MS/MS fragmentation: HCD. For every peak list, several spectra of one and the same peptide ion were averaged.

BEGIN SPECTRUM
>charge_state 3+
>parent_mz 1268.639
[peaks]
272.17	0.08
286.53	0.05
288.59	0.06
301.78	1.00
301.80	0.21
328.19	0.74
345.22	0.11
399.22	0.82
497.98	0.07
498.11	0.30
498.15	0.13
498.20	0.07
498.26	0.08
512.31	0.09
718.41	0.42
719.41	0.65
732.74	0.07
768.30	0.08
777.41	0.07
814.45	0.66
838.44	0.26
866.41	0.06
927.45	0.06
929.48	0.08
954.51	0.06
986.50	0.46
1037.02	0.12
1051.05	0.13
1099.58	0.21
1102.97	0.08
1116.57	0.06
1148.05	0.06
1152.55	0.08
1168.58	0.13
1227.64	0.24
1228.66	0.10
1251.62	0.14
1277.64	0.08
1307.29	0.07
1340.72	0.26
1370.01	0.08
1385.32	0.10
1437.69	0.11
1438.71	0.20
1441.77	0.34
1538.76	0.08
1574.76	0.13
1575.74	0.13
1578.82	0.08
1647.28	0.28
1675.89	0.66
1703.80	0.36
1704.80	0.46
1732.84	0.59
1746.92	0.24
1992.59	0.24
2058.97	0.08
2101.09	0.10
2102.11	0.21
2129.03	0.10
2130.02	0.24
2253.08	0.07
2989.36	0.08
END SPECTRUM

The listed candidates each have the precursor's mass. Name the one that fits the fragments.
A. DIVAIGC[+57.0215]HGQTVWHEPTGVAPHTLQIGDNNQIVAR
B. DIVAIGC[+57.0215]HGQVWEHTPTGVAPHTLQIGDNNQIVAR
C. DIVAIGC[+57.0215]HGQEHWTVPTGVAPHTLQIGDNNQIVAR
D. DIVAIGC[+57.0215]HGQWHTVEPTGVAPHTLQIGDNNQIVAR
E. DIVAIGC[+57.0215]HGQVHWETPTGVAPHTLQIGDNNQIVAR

DIVAIGC[+57.0215]HGQTVWHEPTGVAPHTLQIGDNNQIVAR, listed as A.

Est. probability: 99%
Fragment annotation: 345.22 (y(3)); 814.45 (y(7)); 929.48 (y(8)); 986.50 (y(9)); 1099.58 (y(10)); 1227.64 (y(11)); 1340.72 (y(12)); 1441.77 (y(13)); 1578.82 (y(14)); 1675.89 (y(15)); 838.44 (y(15)++); 1746.92 (y(16)); 2101.09 (y(20)); 1051.05 (y(20)++); 328.19 (b(3)); 399.22 (b(4)); 512.31 (b(5)); 866.41 (b(8)); 1152.55 (b(11)); 1251.62 (b(12)); 1437.69 (b(13)); 1574.76 (b(14)); 1703.80 (b(15)); 2129.03 (b(20)); 1228.66 (y(11) M+1); 1575.74 (b(14) M+1); 1704.80 (b(15) M+1); 2102.11 (y(20) M+1); 2130.02 (b(20) M+1)